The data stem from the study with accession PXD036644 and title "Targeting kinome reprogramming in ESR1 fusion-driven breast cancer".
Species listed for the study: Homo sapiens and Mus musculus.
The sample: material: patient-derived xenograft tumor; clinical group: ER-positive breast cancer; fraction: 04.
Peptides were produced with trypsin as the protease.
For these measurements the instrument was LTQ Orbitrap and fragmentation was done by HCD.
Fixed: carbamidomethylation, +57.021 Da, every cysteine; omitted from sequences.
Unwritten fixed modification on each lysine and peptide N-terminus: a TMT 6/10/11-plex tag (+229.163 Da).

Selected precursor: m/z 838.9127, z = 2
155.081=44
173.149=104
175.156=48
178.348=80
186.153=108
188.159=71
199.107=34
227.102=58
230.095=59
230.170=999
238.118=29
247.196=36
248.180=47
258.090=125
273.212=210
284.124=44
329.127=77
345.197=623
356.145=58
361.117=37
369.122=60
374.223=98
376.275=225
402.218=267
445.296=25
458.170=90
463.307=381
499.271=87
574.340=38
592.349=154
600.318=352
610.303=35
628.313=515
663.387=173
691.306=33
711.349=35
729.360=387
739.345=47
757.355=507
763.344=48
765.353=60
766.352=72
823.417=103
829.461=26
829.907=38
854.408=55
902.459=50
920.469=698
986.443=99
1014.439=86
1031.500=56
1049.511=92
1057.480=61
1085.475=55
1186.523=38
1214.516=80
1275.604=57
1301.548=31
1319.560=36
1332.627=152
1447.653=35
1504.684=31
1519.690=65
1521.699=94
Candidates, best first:
1) DGPEEPCAESK, 0.99
Mods: only the fixed ones; Molecular formula: C64[13C]8H115N15[15N]2O26S; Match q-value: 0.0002; Protein's organism: Homo sapiens
Annotated peaks: int(GP) (155.081) | int(PE-CO) (199.107) | int(PE) (227.102) | int(PC-CO) (230.095) | cleaved tag (230.170) | int(PC) (258.090) | int(GPE) (284.124) | int(PCA) (329.127) | b1 (345.197) | int(PEE) (356.145) | int(CAE) (361.117) | a2 (374.223) | y1 (376.275) | b2 (402.218) | y2-H2O (445.296) | int(EPCA) (458.170) | y2 (463.307) | b3 (499.271) | y3-H2O (574.340) | y3 (592.349) | a4 (600.318) | b4-H2O (610.303) | b4 (628.313) | y4 (663.387) | a5 (729.360) | b5-H2O (739.345) | b5 (757.355) | y5 (823.417) | parent-H2O++ (829.907) | b6 (854.408) | y6-H2O (902.459) | y6 (920.469) | a7 (986.443) | b7 (1014.439) | y7-H2O (1031.500) | y7 (1049.511) | a8 (1057.480) | b8 (1085.475) | a9 (1186.523) | b9 (1214.516) | y9 (1275.604) | b10 (1301.548) | y10 (1332.627)